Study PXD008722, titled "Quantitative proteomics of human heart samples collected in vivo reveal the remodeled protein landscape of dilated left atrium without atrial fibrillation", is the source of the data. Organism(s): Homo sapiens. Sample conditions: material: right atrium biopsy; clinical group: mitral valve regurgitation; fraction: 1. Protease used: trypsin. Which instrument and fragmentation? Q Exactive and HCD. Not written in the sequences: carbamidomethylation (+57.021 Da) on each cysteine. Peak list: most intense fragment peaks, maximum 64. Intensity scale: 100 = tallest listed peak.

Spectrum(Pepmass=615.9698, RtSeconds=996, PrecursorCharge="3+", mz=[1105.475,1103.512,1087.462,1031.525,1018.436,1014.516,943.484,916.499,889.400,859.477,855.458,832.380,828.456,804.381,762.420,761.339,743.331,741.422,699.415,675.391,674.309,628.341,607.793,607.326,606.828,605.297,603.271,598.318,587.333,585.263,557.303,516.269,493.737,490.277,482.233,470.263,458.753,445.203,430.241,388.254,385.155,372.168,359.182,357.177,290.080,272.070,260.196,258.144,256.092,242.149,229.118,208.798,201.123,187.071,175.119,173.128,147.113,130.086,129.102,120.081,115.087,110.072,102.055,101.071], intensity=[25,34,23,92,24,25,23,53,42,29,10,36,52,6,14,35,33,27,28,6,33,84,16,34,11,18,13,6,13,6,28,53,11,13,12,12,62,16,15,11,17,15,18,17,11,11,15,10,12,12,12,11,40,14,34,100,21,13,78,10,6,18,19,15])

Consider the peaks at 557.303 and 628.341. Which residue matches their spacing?
The gap equals 71.038 and corresponds to alanine (A), which has a residue mass of 71.037.

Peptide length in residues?
18 residues long.

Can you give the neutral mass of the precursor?
From (m/z − 1.00728) × 3 we get 1844.888 Da.

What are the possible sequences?
RETESASAGESIASSHVK [very strong]

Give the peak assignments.
| m/z | ion |
|---|---|
| 147.113 | y1 +K |
| 557.303 | y5 |
| 628.341 | y6 +A |
| 741.422 | y7 +I |
| 828.456 | y8 +S |
| 1014.516 | y10 +GE |
| 603.271 | b5 |
| 674.309 | b6 +A |
| 761.339 | b7 +S |
| 832.380 | b8 +A |
| 889.400 | b9 +G |
| 445.203 | b9++ |
| 1018.436 | b10 +E |
| 1105.475 | b11 +S |
| 129.102 | y1-H2O |
| 130.086 | y1-NH3 |
| 585.263 | b5-H2O |
| 743.331 | b7-H2O |
| 372.168 | b7-H2O++ |
| 1087.462 | b11-H2O |
| 804.381 | a8 |
| 102.055 | immonium E |
| 110.072 | immonium H |

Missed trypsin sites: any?
Missed cleavage count: 1; located after R1.

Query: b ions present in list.
b5, b6, b7, b8, b9, b10 and b11.